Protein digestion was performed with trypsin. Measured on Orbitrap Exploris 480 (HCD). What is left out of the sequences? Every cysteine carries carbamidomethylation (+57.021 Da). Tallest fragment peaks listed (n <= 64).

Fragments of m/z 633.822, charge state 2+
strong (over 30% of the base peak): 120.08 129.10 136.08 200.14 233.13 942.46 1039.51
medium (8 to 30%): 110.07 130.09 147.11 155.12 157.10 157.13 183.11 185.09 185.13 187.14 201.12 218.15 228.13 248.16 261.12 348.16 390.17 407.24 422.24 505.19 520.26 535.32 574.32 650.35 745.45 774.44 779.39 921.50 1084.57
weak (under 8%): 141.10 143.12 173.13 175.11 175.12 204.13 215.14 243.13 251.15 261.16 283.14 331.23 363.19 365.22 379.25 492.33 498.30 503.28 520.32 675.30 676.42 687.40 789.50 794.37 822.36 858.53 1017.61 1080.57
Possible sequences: {"NLPYEDLGFAK": "99%"}
Modified residues: none | Formula: C59H87N13O18 | Intensity explained: 58% | Bonds covered: 9 of 10 | Observed mass: 1265.629 Da | Residues whose order the peaks leave open: N1-L2
Fragment annotation:
120.08,imm F
129.10,y1-H2O
130.09,y1-NH3
136.08,imm Y
147.11,y1
200.14,a2
201.12,y2-NH3
218.15,y2
228.13,b2
233.13,internal PY-CO
261.12,internal PY
365.22,y3
390.17,internal PYE
422.24,y4
505.19,internal PYED
520.26,y9^2
535.32,y5
650.35,y6
675.30,internal PYEDLG
779.39,y7
942.46,y8
1039.51,y9